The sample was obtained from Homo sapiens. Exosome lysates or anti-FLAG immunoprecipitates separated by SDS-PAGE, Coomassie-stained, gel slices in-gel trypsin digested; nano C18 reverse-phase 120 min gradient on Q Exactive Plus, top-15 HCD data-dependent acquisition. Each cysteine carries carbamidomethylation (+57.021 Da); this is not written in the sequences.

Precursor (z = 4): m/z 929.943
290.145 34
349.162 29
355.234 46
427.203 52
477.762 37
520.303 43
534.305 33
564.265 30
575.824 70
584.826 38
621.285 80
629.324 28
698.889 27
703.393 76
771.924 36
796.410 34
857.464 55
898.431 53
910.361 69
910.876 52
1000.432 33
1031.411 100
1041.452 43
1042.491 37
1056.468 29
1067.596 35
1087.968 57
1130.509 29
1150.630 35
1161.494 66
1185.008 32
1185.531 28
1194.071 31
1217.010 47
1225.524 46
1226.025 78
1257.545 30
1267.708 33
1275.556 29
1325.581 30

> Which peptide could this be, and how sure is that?
IQLPHNPGPITVQFINQWM(ox)NDTDCFLGHHDR 99%

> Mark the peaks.
y2 = 290.145; internal PHN = 349.162; b3 = 355.234; y3 = 427.203; b9++ = 477.762; b10++ = 534.305; y4 = 564.265; b11-H2O++ = 575.824; b11++ = 584.826; y5 = 621.285; b6 = 703.393; b14++ = 771.924; b8 = 857.464; y14++ = 910.361; y14++ 13C = 910.876; y16++ = 1031.411; b10 = 1067.596; y17++ = 1087.968; b11-H2O = 1150.630; y18++ = 1161.494; y19-NH3++ = 1217.010; y19++ = 1225.524; y19++ 13C = 1226.025; y10 = 1257.545; b12 = 1267.708; y21++ = 1325.581

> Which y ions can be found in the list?
y2, y3, y4, y5, y10, y14, y16, y17, y18, y19 and y21.

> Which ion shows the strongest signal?
What appears at m/z 1031.411 is y16++, namely the last 16 residues (NQWMNDTDCFLGHHDR), charge 2+.

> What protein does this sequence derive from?
Importin-8 (IPO8, O15397), residues 804 to 834.

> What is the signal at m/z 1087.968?
At m/z 1087.968: y17++, corresponding to the last 17 residues (INQWMNDTDCFLGHHDR), charge 2+.